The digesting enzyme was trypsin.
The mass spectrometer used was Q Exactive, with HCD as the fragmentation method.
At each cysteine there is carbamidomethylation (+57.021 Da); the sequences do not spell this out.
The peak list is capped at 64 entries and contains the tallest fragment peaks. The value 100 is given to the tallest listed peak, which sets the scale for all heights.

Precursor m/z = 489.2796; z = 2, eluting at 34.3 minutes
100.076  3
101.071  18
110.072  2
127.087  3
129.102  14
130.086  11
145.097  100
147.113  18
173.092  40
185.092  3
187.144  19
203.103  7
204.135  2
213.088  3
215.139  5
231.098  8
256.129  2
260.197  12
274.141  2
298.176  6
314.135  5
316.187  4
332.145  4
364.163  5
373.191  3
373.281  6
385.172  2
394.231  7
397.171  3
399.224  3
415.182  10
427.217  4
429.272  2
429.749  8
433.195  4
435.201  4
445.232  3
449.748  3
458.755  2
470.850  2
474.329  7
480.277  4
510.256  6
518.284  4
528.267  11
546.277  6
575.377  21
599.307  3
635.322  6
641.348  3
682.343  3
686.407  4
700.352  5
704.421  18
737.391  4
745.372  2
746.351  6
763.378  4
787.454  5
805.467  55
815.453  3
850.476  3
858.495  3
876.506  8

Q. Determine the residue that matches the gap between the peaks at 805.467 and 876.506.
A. That is a gap of 71.039, so it matches alanine (A) (residue mass 71.037).

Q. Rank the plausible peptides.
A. {"TATETTLIK": "99%"}

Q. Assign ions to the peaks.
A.
- 129.102: y1-H2O+
- 130.086: y1-NH3+
- 145.097: a2+
- 147.113: y1+
- 173.092: b2+
- 185.092: int. TT-H2O
- 187.144: int. TL-CO
- 203.103: int. TT
- 213.088: int. TE-H2O
- 215.139: int. TL
- 231.098: int. TE
- 256.129: b3-H2O+
- 260.197: y2+
- 274.141: b3+
- 298.176: int. TTL-H2O
- 314.135: int. TET-H2O
- 316.187: int. TTL
- 332.145: int. TET
- 373.281: y3+
- 385.172: b4-H2O+
- 394.231: y7-H2O++
- 429.272: int. TTLI
- 429.749: y8-H2O++
- 433.195: int. TETT
- 445.232: int. ETTL
- 474.329: y4+
- 480.277: precursor-H2O++
- 575.377: y5+
- 686.407: y6-H2O+
- 700.352: b7-H2O+
- 704.421: y6+
- 787.454: y7-H2O+
- 805.467: y7+
- 858.495: y8-H2O+
- 876.506: y8+